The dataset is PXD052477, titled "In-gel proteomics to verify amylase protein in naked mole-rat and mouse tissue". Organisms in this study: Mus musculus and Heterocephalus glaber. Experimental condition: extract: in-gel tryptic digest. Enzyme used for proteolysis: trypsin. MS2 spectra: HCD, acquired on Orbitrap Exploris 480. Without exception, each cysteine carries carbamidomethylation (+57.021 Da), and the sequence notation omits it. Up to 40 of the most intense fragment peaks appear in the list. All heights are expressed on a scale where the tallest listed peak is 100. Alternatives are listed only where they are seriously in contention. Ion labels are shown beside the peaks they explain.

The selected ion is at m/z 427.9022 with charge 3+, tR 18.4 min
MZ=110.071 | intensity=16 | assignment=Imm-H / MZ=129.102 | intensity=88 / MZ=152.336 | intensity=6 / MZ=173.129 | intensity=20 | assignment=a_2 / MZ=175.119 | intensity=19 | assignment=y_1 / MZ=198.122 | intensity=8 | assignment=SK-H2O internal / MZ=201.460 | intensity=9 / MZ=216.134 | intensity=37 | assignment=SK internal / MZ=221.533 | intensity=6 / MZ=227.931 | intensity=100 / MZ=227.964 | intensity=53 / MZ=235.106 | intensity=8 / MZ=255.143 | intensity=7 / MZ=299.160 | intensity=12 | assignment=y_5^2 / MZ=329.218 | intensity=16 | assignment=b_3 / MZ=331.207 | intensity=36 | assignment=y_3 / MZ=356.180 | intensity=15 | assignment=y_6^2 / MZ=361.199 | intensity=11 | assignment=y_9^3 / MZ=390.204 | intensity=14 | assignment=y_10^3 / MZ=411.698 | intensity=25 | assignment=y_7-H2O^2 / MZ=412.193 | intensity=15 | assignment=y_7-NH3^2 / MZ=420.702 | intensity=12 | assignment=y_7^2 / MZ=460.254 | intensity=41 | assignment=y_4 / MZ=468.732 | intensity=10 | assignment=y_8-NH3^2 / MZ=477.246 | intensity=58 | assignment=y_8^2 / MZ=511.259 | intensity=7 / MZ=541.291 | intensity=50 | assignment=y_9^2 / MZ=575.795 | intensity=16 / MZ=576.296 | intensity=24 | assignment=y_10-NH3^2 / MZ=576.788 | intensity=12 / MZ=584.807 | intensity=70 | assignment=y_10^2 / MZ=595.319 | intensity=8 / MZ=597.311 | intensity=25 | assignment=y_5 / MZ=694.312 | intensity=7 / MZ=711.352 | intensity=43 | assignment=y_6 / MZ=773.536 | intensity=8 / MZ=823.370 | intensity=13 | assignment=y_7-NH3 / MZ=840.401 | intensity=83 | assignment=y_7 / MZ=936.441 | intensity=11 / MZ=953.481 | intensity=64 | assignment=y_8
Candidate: ISKIENHEGVR (0.99)
Elemental formula: C54H92N18O18
Calculated mass: 1280.6837 Da
Share of listed intensity explained: 68%
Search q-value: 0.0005
Measured neutral mass: 1280.685 Da
Cleavage: one end was not made by the enzyme